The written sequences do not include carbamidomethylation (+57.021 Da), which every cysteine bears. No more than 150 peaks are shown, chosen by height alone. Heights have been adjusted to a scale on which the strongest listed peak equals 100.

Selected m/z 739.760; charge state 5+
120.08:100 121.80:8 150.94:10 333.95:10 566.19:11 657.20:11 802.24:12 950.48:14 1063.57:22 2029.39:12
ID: AAFSFQGHPEASPGPHDAAPLFDHFIELIEQYR, tentative
Observed mass: 3693.764 Da
Ion assignments: 950.48 -> y7, 1063.57 -> y8 +I, 120.08 -> immonium F

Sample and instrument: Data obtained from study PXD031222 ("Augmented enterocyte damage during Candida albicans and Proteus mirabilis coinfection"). Organisms in this study: Candida albicans and Proteus mirabilis HI4320. Proteins were proteolysed with trypsin. The measurements were made on Q Exactive HF.